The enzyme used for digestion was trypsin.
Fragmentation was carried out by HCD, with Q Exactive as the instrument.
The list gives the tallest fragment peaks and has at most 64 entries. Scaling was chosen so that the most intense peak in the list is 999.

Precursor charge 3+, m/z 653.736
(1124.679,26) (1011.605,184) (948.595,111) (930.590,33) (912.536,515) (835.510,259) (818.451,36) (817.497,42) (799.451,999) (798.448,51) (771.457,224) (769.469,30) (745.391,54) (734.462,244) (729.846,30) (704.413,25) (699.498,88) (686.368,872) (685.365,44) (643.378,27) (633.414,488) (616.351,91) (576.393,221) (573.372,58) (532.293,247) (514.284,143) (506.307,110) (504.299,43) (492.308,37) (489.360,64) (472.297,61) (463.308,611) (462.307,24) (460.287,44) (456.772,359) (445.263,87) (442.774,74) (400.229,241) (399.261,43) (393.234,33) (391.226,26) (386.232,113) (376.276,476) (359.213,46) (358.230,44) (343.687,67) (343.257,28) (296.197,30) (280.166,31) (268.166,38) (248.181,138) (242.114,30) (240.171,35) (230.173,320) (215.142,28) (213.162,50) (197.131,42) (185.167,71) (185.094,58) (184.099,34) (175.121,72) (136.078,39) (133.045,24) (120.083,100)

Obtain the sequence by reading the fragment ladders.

The precursor at m/z 653.736, charge 3+, has a neutral mass of 1958.186 Da.

The y ladder begins at 19.018 (water plus a proton) and is read from the C-terminus:
y1 376.276: +357.258 = K(+229.16)
y2 463.308: +87.032 = S
y3 576.393: +113.085 = L/I
y4 633.414: +57.021 = G
y5 734.462: +101.048 = T
y6 835.510: +101.048 = T
y7 948.595: +113.085 = L/I
Mass difference, last y ion to MH+: 1010.60 = a stretch of undetermined residues

Series: b; read from: N-terminus; start: a proton (1.007):
b(n) 358.230: +357.223 = a gap consistent with Q, or A + G, after taking off the terminal +229.16
b(n) 445.263: +87.033 = S
b(n) 532.293: +87.030 = S
b(n) 686.368: +154.075 = a gap consistent with G + P
b(n) 799.451: +113.083 = L/I
b(n) 912.536: +113.085 = L/I
b(n) 1011.605: +99.069 = V
b(n) 1124.679: +113.074 = L/I

These steps get as far as <357.223>SS<154.075>LLVLTTGLSK(tmt), leaving the gaps open. I and L are not distinguished.

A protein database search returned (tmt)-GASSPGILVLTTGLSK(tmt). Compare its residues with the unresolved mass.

(tmt)-GA accounts for the 357.223 gap (calc. 357.222).
PG accounts for the 154.075 gap (calc. 154.074).
Total: 1958.182 Da calculated, 1958.186 Da from the precursor.

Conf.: very strong, 99%
Peak labels:
185.094  int SP
185.167  int LV-CO
213.162  int LV
215.142  int LT
230.173  whole tag
242.114  int SPG
268.166  int PGI
358.230  b2
376.276  y1
445.263  b3
463.308  y2
504.299  a4
514.284  b4-H2O
532.293  b4
576.393  y3
633.414  y4
686.368  b6
734.462  y5
771.457  a7
799.451  b7
817.497  y6-H2O
835.510  y6
912.536  b8
930.590  y7-H2O
948.595  y7
1011.605  b9
1124.679  b10